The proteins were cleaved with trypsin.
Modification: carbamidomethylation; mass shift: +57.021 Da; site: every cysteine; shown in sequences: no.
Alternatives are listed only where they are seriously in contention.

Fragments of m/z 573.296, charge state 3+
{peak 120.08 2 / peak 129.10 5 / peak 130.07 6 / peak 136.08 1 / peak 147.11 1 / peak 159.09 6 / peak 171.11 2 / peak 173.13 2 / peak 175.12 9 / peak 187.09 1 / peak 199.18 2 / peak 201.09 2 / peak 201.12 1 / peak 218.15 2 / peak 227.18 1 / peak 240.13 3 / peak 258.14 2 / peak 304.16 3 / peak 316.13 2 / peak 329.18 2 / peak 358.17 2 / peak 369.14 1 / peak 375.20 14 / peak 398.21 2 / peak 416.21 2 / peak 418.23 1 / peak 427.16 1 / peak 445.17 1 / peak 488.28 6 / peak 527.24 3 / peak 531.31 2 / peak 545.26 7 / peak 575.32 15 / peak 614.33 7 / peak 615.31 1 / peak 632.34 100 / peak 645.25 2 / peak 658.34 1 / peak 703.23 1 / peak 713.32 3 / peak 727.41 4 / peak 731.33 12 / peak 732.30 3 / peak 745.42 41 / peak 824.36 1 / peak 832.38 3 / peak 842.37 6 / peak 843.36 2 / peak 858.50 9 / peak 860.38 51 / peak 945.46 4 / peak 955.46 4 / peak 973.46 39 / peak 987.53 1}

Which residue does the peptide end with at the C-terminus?
R, that is, arginine.

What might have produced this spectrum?
KSAEEWEILGSLAER, confident, 99%

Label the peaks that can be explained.
632.34 y6, 860.38 b7, 745.42 y7, 973.46 b8, 575.32 y5, 375.20 y3, 731.33 b6, 175.12 y1, 858.50 y8, 614.33 y6-H2O, 545.26 b5, 488.28 y4, 159.09 immonium W, 842.37 b7-H2O, 955.46 b8-H2O, 727.41 y7-H2O, 945.46 a8, 713.32 b6-H2O, 304.16 y2, 240.13 int(LGS-H2O), 527.24 b5-H2O, 832.38 a7, 199.18 int(IL-CO), 173.13 int(SL-CO), 358.17 y3-NH3, 316.13 int(EW), 329.18 int(GSLA), 258.14 int(LGS), 171.11 int(LG), 201.09 int(AE), 416.21 b4, 843.36 b7-NH3, 398.21 b4-H2O, 615.31 y6-NH3, 201.12 int(SL), 427.16 int(EEW-H2O), 445.17 int(EEW), 227.18 int(IL)

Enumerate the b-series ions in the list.
b4, b5, b6, b7 and b8.

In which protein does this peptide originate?
Uncharacterized protein (SMACR_01089, A0A8S8ZFK4), residues 547 to 561.